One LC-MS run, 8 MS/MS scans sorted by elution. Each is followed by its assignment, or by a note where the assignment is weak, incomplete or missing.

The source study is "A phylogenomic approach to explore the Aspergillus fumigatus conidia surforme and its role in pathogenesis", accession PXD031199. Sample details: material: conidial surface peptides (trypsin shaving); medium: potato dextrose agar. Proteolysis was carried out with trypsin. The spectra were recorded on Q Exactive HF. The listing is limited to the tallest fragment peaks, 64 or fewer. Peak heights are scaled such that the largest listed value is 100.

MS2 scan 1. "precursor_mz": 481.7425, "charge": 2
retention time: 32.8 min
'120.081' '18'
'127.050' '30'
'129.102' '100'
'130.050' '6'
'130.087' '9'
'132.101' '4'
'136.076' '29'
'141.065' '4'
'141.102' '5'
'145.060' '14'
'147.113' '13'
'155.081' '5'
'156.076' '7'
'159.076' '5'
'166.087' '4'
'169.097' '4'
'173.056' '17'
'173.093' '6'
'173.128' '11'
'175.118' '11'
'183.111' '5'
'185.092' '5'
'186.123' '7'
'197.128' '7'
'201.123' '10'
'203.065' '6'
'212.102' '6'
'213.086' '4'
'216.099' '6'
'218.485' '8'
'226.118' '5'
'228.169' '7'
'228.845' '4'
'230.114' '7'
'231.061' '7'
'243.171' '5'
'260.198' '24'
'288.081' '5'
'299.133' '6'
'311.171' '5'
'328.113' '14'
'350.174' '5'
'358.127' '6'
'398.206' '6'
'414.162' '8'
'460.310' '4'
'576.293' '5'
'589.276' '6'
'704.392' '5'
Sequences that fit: unassigned

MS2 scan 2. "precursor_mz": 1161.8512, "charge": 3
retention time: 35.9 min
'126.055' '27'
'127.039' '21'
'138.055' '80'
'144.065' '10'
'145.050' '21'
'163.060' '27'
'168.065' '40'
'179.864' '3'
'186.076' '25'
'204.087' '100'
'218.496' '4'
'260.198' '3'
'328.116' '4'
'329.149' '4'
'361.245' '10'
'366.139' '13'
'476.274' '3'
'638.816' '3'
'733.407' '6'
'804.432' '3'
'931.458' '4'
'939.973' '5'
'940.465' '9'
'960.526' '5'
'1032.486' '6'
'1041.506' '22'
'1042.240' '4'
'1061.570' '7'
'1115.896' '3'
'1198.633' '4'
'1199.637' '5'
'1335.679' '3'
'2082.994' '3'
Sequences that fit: no peptide assigned

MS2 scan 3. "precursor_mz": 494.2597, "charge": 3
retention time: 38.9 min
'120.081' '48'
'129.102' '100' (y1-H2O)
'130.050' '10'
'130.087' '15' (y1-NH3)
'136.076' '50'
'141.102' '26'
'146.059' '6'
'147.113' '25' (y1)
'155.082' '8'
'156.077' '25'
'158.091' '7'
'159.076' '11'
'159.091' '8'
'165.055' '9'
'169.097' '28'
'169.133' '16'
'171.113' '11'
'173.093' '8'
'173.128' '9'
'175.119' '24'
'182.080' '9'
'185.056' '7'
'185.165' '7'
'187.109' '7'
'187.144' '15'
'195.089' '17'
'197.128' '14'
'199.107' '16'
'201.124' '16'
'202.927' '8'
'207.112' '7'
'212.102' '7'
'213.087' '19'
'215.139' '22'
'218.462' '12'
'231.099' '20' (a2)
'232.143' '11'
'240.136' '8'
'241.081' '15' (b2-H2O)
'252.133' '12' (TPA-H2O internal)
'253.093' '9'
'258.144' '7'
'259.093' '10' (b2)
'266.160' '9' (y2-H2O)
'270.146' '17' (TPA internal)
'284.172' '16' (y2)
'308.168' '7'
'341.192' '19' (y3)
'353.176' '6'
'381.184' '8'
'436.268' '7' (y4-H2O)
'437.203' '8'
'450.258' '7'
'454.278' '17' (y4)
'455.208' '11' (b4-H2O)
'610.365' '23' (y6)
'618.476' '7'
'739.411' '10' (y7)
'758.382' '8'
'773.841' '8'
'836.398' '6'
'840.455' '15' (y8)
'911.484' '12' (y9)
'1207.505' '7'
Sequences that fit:
- EEITPATEGVLGHK [confident, 99%]
Molecular formula: C64H105N17O23
Calculated mass: 1479.7569 Da
Bonds covered: 9 of 13

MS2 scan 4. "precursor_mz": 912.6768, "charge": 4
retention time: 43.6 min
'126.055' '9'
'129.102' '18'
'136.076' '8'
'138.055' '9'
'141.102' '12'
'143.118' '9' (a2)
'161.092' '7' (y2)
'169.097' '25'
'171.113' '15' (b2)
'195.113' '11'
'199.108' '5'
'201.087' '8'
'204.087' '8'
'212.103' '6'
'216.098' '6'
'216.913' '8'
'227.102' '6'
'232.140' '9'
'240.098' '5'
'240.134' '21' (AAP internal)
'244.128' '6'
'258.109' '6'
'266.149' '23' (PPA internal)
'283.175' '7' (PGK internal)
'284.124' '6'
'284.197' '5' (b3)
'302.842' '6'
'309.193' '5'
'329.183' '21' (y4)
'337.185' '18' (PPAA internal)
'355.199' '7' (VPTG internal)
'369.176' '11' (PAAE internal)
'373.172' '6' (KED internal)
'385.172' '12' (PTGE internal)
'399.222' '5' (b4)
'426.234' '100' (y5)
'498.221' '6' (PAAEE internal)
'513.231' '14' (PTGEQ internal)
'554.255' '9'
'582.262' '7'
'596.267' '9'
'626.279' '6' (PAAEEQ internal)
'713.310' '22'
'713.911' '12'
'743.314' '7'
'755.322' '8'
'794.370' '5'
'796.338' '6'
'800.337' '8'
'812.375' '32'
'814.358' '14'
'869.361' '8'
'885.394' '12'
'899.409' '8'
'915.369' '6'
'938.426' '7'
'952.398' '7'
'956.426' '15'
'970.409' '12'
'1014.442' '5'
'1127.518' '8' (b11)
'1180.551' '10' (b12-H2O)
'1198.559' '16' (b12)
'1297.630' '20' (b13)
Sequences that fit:
- VAIDSPGKEDDAVPTGEQTEAAAPAAEEQENTPPAAA [probable, 90%]
Molecular formula: C152H239N41O63
Calculated mass: 3646.6758 Da
Bonds covered: 9 of 36

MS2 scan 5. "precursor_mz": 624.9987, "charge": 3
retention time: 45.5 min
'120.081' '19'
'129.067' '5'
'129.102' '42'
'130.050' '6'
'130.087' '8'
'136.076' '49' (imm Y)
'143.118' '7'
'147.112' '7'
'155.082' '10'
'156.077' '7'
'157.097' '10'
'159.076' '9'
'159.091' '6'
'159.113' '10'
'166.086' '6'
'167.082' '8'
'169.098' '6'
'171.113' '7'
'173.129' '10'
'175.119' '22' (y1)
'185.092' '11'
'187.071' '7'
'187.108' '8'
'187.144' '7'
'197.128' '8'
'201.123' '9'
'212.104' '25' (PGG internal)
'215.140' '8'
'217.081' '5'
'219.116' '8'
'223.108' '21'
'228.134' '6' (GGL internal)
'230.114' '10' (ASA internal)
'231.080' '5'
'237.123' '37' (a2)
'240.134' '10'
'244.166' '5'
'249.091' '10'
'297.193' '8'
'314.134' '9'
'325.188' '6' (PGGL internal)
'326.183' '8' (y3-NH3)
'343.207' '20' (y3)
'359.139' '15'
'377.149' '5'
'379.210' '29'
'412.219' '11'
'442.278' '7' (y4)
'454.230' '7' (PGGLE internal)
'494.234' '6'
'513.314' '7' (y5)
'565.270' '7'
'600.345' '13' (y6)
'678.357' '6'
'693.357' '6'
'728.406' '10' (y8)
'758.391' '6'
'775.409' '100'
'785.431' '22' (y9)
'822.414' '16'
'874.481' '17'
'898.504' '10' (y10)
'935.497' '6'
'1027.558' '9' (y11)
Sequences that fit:
- TYPGGLEKELGGASAVPAR [confident, 99%]
Molecular formula: C82H133N23O27
Calculated mass: 1871.9741 Da
Bonds covered: 9 of 18
Protein: NADH:ubiquinone oxidoreductase kD subunit (NFIA_115110, A1D9B4)

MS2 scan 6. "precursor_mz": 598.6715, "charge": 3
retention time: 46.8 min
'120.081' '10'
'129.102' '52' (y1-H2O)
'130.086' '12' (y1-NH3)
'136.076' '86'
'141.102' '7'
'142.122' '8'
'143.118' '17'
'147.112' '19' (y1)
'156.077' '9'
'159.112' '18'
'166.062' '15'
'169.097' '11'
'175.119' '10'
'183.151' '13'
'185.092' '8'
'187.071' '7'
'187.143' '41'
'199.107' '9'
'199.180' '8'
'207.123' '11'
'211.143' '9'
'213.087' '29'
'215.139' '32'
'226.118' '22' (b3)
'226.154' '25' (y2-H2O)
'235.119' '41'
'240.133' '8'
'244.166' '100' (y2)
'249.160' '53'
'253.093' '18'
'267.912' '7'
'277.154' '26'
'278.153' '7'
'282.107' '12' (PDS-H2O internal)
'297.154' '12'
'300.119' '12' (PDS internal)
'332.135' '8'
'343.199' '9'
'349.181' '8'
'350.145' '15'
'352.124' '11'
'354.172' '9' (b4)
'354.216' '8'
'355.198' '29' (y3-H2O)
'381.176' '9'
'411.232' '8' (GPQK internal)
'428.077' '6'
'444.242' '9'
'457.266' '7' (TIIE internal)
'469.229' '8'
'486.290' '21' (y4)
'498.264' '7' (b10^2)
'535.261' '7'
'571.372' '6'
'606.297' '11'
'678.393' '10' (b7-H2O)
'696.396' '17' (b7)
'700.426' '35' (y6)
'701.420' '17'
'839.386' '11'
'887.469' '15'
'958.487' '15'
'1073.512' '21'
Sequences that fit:
- AGPQKTLPDSVTIIEPK [confident, 99%]
Molecular formula: C80H136N20O26
Calculated mass: 1792.9935 Da
Bonds covered: 8 of 16

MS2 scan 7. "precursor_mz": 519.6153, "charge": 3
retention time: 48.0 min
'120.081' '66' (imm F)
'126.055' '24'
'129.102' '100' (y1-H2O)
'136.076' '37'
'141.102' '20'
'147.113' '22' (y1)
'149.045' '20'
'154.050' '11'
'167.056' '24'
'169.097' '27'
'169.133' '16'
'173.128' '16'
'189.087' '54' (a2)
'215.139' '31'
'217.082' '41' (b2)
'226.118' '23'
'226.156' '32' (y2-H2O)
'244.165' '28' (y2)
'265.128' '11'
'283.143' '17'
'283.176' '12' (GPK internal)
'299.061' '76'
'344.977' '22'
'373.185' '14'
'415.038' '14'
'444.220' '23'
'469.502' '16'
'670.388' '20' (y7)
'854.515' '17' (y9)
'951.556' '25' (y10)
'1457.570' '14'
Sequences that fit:
- SEELFPALGSGPKPK [probable, 90%]
Molecular formula: C71H113N17O22
Calculated mass: 1555.8246 Da
Bonds covered: 6 of 14

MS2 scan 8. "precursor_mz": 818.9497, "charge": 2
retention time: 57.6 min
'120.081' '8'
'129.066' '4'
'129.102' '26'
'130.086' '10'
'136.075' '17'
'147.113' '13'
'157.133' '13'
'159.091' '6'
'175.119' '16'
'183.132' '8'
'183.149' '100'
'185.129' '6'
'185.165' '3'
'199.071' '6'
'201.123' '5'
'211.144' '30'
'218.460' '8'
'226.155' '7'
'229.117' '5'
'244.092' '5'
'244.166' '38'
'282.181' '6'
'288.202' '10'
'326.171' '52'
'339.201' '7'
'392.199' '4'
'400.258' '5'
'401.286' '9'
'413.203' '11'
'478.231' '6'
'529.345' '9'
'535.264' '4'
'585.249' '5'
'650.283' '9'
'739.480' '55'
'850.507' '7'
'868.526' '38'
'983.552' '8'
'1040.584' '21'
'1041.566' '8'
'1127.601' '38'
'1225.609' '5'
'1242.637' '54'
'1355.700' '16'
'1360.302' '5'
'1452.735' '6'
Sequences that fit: no peptide assigned